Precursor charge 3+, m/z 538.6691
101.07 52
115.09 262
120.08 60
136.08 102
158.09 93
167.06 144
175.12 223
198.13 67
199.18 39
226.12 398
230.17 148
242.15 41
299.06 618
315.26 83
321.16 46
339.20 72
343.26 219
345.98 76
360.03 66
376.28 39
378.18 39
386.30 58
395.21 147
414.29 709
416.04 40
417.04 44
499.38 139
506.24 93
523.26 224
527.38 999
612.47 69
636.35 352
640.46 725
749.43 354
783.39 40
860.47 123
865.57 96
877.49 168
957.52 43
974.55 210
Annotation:
175.12	y1
395.21	y3
523.26	y4
636.35	y5
749.43	y6
877.49	y7
974.55	y8
343.26	b1
414.29	b2
527.38	b3
640.46	b4
865.57	b6
158.09	y1-NH3
321.16	y2-NH3
378.18	y3-NH3
506.24	y4-NH3
860.47	y7-NH3
957.52	y8-NH3
315.26	a1
386.30	a2
499.38	a3
612.47	a4
198.13	int PQ-CO
226.12	int PQ
242.15	int QL
339.20	int LPQ
101.07	Q immonium
136.08	Y immonium
230.17	whole tag
Peptide: [TMT6plex]-LALLPQLLQGYR [99%]
Elemental formula: C73[13C]4H129N18[15N]O18
Calculated mass: 1612.9868 Da
Intensity explained: 81%
Bonds covered: 10 of 11
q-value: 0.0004
From protein: 5-methyltetrahydropteroyltriglutamate--homocysteine methyltransferase (metE, Q0K0V6)
Order not shown by the fragments: G10-Y11

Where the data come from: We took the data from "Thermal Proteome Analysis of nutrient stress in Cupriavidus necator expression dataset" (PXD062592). Source organism: Cupriavidus necator H16. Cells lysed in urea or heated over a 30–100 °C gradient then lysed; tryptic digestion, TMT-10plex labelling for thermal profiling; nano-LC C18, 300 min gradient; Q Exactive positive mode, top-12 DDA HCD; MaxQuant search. Sample details: strain: H16; material: cells. The protease here was trypsin. MS/MS acquired on Q Exactive. Fragment m/z values are singly charged equivalents where a charge could be assigned, and as recorded otherwise.